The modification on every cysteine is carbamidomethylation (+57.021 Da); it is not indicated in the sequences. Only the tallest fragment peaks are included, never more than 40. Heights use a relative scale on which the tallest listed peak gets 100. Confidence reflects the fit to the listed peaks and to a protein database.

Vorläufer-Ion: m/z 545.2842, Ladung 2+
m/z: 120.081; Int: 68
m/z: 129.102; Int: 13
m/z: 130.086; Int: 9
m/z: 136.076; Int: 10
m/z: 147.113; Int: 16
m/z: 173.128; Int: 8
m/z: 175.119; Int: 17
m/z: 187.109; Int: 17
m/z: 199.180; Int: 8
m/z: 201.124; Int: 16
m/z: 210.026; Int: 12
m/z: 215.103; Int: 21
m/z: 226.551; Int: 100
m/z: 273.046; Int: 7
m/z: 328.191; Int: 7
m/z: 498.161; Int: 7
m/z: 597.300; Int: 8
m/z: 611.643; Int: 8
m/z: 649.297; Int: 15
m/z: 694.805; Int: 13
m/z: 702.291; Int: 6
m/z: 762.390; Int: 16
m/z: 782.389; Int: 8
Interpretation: DVILDVCQK 0.99
Calculated mass: 1088.5536 Da
Mass error: +0.2 ppm
Intensity explained: 28%
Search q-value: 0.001
Measured neutral mass: 1088.554 Da
Order taken from the database: D1-V2, D5-Q8
Annotated peaks:
mz,ion
129.102,y1-18
130.086,y1-17
147.113,y1
187.109,a2
215.103,b2
328.191,b3
649.297,y5
762.390,y6

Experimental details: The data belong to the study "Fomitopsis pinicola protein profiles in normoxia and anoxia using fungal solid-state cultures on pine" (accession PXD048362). The origin of the sample is Fomitopsis pinicola. Digestion protease: trypsin. MS/MS acquired on Orbitrap Exploris 480.